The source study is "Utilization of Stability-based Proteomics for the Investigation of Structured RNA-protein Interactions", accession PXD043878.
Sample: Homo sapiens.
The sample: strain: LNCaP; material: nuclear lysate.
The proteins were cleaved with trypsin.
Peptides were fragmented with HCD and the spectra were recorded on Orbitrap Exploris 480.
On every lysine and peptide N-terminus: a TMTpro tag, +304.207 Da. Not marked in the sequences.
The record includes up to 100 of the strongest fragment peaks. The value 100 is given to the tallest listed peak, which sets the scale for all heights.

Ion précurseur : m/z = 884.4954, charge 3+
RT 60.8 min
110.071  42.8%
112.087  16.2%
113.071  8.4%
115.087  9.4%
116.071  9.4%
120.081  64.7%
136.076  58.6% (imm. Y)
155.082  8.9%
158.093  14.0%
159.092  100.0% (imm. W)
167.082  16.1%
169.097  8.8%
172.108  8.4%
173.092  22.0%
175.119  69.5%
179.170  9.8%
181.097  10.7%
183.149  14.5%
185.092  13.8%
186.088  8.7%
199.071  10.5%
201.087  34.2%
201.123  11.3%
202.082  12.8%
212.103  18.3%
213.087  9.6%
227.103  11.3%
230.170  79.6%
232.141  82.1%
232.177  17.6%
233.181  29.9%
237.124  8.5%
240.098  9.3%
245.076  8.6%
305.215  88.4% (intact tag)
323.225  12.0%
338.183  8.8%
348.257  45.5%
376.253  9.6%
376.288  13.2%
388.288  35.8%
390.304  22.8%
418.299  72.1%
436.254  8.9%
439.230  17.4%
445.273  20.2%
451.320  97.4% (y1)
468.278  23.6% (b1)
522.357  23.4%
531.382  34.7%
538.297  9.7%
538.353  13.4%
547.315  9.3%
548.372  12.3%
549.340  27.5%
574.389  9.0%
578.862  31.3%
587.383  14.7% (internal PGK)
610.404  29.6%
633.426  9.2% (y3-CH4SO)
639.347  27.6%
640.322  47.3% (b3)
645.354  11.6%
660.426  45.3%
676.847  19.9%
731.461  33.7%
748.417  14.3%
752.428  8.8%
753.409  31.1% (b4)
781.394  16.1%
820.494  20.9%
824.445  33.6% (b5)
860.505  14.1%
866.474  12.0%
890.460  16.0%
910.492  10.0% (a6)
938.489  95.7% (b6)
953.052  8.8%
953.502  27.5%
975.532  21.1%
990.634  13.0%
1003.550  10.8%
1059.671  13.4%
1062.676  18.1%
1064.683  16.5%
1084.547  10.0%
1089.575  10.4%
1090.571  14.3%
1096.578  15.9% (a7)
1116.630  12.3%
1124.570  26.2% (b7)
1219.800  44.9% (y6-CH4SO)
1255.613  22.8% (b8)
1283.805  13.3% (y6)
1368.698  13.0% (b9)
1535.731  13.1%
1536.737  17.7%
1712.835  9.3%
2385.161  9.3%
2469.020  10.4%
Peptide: YGDLANWMIPGKM(+15.99)VK - high, 99%
Modifications: oxidation on M13
Elemental formula: C103[13C]21H198N22[15N]6O30S2
Calculated monoisotopic mass: 2650.4797 Da
Precursor mass error: -5.8 ppm
Matched intensity: 31%
Cleavages seen: 9 of 14
Protein: Succinyl-CoA:3-ketoacid coenzyme A transferase 1, mitochondrial (OXCT1, P55809)
Location: 407-421
Taxon: Homo sapiens
Residues whose order the peaks leave open: G2-D3, P10-V14